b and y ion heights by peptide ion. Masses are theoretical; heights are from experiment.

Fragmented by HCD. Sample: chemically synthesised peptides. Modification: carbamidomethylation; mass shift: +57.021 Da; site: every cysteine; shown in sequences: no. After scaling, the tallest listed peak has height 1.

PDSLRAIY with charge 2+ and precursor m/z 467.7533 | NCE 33
(182.081,0.29) = y1
(213.087,0.20) = b2
(285.156,0.05) = b5++
(295.165,0.02) = y2
(300.119,0.03) = b3
(320.674,0.12) = b6++
(377.216,0.05) = b7++
(522.303,0.06) = y4
(569.304,0.04) = b5
(635.388,0.08) = y5
(640.341,0.19) = b6
(722.420,0.66) = y6
(753.425,0.11) = b7
(837.446,1.00) = y7

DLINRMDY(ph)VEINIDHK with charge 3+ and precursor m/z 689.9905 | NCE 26
(147.113,0.43) = y1
(229.118,0.55) = b2
(284.172,0.21) = y2
(342.202,0.08) = b3
(370.208,0.20) = y6++
(399.199,0.06) = y3
(434.730,0.10) = y7++
(512.283,0.07) = y4
(551.225,0.62) = b8++
(600.760,0.09) = b9++
(626.326,0.63) = y5
(665.281,0.31) = b10++
(739.410,0.51) = y6
(806.863,0.09) = y12++
(858.414,0.18) = b7
(863.885,0.64) = y13++
(868.452,0.53) = y7
(920.427,1.00) = y14++
(1101.443,0.42) = b8
(1200.512,0.18) = b9
(1329.554,0.32) = b10

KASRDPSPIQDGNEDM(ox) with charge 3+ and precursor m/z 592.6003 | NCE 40
(166.053,1.00) = y1
(200.139,0.02) = b2
(279.653,0.04) = b5++
(281.080,0.39) = y2
(328.180,0.08) = b6++
(371.696,0.14) = b7++
(420.222,0.33) = b8++
(443.272,0.07) = b4
(476.764,0.21) = b9++
(540.793,0.14) = b10++
(558.299,0.40) = b5
(598.307,0.11) = b11++
(626.818,0.07) = b12++
(655.352,0.03) = b6
(683.839,0.07) = b13++
(742.384,0.18) = b7
(748.360,0.02) = b14++
(805.874,0.02) = b15++
(839.437,0.03) = b8
(952.521,0.21) = b9
(1080.580,0.06) = b10
(1195.607,0.02) = b11

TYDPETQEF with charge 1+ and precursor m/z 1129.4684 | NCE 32
(166.086,0.55) = y1
(265.118,0.30) = b2
(295.129,0.20) = y2
(380.145,0.92) = b3
(423.187,0.20) = y3
(477.198,0.17) = b4
(524.235,0.19) = y4
(606.241,0.28) = b5
(707.288,0.29) = b6
(750.330,1.00) = y6
(835.347,0.24) = b7
(964.389,0.20) = b8

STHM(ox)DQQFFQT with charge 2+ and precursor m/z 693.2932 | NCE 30
(120.066,0.08) = y1
(189.087,0.02) = b2
(248.124,0.42) = y2
(326.146,0.05) = b3
(358.637,0.07) = b6++
(395.193,0.12) = y3
(422.666,0.26) = b7++
(473.181,0.10) = b4
(496.201,0.43) = b8++
(542.261,0.04) = y4
(569.735,0.10) = b9++
(588.208,0.13) = b5
(716.267,0.26) = b6
(844.325,0.88) = b7
(991.394,1.00) = b8
(1138.462,0.47) = b9

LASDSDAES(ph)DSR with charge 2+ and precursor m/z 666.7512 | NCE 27
(185.128,0.82) = b2
(262.151,0.23) = y2
(272.160,0.23) = b3
(377.178,0.13) = y3
(387.187,0.18) = b4
(544.176,0.10) = y4
(574.691,0.37) = y10++
(589.246,0.16) = b6
(610.209,0.19) = y11++
(673.219,0.11) = y5
(744.256,0.41) = y6
(859.283,0.37) = y7
(946.315,0.53) = y8
(1061.342,0.30) = y9
(1148.374,1.00) = y10
(1219.411,0.25) = y11

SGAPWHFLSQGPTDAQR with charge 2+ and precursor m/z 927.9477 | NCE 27
(175.119,0.06) = y1
(216.098,0.02) = b3
(303.178,0.05) = y2
(313.151,0.05) = b4
(374.215,0.22) = y3
(489.242,0.04) = y4
(499.230,0.03) = b5
(636.289,0.24) = b6
(678.836,0.44) = y12++
(687.342,0.11) = y6
(744.363,0.29) = y7
(771.876,0.02) = y13++
(776.863,0.02) = b15++
(783.357,0.26) = b7
(820.402,1.00) = y14++
(855.921,0.16) = y15++
(872.422,0.08) = y8
(896.441,0.22) = b8
(959.454,0.42) = y9
(983.473,0.06) = b9
(1072.538,0.45) = y10
(1111.532,0.11) = b10
(1168.553,0.07) = b11
(1219.607,0.58) = y11
(1356.666,0.18) = y12
(1481.681,0.13) = b14
(1542.745,0.06) = y13
(1680.776,0.02) = b16

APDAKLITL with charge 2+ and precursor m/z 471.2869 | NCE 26
(132.102,0.21) = y1
(169.097,0.08) = b2
(233.150,0.22) = y2
(284.124,0.04) = b3
(355.161,0.02) = b4
(405.740,0.04) = b8++
(435.768,1.00) = y8++
(483.256,0.03) = b5
(587.413,0.03) = y5
(596.340,0.05) = b6
(658.450,0.06) = y6
(709.424,0.13) = b7
(773.477,0.25) = y7
(870.529,0.05) = y8

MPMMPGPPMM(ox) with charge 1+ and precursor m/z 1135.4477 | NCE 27
(229.101,0.05) = b2
(297.094,0.04) = y2
(360.141,0.10) = b3
(394.146,0.04) = y3
(491.181,0.27) = b4
(491.199,0.57) = y4
(548.221,0.06) = y5
(588.234,0.02) = b5
(645.256,0.11) = b6
(645.273,1.00) = y6
(742.308,0.24) = b7
(776.314,0.13) = y7
(839.361,0.48) = b8
(970.402,0.30) = b9
(1004.407,0.14) = y9

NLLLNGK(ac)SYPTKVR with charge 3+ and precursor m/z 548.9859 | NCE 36
(175.119,0.21) = y1
(228.134,0.48) = b2
(274.187,0.11) = y2
(300.695,0.05) = y5++
(341.218,0.28) = b3
(402.282,0.06) = y3
(503.330,0.08) = y4
(510.795,0.08) = y8++
(539.306,0.20) = y9++
(596.328,0.27) = y10++
(600.383,1.00) = y5
(652.870,0.23) = y11++
(709.412,0.14) = y12++
(763.446,0.38) = y6
(850.478,0.94) = y7
(1020.584,0.13) = y8
(1077.605,0.36) = y9
(1191.648,0.27) = y10

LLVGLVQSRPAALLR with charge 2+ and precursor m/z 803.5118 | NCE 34
(175.119,1.00) = y1
(227.175,0.66) = b2
(288.203,0.07) = y2
(326.244,0.05) = b3
(383.265,0.26) = b4
(401.287,0.04) = y3
(472.324,0.04) = y4
(496.349,0.14) = b5
(506.307,0.03) = y9++
(543.361,0.02) = y5
(555.841,0.03) = y10++
(595.418,0.06) = b6
(612.383,0.04) = y11++
(640.414,0.49) = y6
(640.893,0.08) = y12++
(690.428,0.16) = y13++
(746.970,0.05) = y14++
(796.515,0.03) = y7
(883.547,0.02) = y8
(966.609,0.15) = b9
(1011.606,0.06) = y9
(1110.674,0.04) = y10
(1205.736,0.08) = b12
(1280.780,0.04) = y12
(1318.821,0.10) = b13
(1431.905,0.23) = b14

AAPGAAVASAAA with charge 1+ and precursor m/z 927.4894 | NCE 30
(240.134,0.05) = b3
(297.156,1.00) = b4
(368.193,0.36) = b5
(439.230,0.55) = b6
(489.267,0.04) = y6
(538.298,0.68) = b7
(609.336,0.37) = b8
(696.367,0.46) = b9
(767.405,0.30) = b10
(785.415,0.41) = y10
(838.442,0.10) = b11

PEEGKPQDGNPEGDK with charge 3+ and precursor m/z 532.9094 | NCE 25
(227.103,0.33) = b2
(528.733,0.22) = y10++
(621.291,0.22) = y12++
(685.813,1.00) = y13++
(750.334,0.89) = y14++
(1056.459,0.11) = y10